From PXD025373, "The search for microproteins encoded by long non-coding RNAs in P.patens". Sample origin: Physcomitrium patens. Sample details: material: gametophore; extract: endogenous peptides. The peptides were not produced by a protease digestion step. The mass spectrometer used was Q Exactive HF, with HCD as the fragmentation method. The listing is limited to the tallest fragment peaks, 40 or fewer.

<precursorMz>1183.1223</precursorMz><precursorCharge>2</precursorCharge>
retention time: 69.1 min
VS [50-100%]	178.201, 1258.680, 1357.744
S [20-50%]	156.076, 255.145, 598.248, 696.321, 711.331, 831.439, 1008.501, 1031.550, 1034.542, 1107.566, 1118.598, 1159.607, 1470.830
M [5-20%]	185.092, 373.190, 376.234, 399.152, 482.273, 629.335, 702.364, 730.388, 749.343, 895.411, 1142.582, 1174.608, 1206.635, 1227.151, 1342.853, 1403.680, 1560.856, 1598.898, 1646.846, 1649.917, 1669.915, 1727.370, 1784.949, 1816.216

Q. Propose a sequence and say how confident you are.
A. SPLPDADAQIVVQSLTTFVQVH
Posterior probability: 0.99
Competing matches: none close

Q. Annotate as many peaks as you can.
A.
- 156.076: y1
- 185.092: b2
- 255.145: y2
- 399.152: int PDAD
- 482.273: y4
- 598.248: int PDADAQ
- 629.335: y5
- 696.321: b7
- 730.388: y6
- 749.343: b8-H2O
- 831.439: y7
- 895.411: b9
- 1008.501: b10
- 1031.550: y9
- 1034.542: y19++
- 1107.566: b11
- 1142.582: y10-NH3
- 1159.607: y10
- 1174.608: precursor-NH3++
- 1206.635: b12
- 1258.680: y11
- 1357.744: y12
- 1470.830: y13
- 1598.898: y14
- 1669.915: y15
- 1784.949: y16

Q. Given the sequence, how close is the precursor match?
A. The deviation from the calculated m/z of 1183.1235 is -1.0 ppm.